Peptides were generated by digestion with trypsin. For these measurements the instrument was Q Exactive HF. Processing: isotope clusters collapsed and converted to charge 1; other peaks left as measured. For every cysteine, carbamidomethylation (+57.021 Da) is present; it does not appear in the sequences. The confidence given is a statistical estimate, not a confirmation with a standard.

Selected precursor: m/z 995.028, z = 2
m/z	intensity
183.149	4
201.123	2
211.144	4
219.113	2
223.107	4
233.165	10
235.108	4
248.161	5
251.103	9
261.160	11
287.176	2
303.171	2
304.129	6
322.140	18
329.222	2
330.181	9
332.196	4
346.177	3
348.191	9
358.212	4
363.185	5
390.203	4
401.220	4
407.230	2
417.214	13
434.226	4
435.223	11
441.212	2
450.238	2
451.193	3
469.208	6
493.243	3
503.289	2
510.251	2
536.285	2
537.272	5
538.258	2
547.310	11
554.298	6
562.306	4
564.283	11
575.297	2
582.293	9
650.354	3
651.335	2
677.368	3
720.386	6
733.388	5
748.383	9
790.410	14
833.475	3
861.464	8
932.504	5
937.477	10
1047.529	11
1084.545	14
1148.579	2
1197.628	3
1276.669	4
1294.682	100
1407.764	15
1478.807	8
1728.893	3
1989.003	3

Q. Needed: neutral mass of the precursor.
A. The m/z less the proton mass (1.00728), all multiplied by 2, is 1988.041 Da.

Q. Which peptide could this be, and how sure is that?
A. FLSYALPIFFGWLADTK
Estimated probability: 99%

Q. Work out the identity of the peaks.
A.
183.149,int. LP-CO
201.123,int. LS
211.144,int. LP
223.107,int. SY-CO
233.165,a_2
235.108,int. YA
248.161,y_2
251.103,int. SY
261.160,b_2
304.129,int. SYA-H2O
322.140,int. SYA
330.181,b_3-H2O
348.191,b_3
358.212,int. PIF
363.185,y_3
434.226,y_4
435.223,int. LSYA
493.243,b_4-H2O
547.310,y_5
554.298,a_5
562.306,int. PIFFG
564.283,b_5-H2O
582.293,b_5
677.368,b_6-H2O
733.388,y_6
748.383,int. PIFFGW
790.410,y_7
937.477,y_8
1084.545,y_9
1197.628,y_10
1276.669,y_11-H2O
1294.682,y_11
1407.764,y_12
1478.807,y_13
1728.893,y_15

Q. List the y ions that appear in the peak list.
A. y2, y3, y4, y5, y6, y7, y8, y9, y10, y11, y12, y13 and y15.

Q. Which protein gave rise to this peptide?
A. Peptide transporter PTR2 (SMACR_07567, A0A8S8ZVS7), residues 137 to 153.

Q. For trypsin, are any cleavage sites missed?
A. Zero missed sites.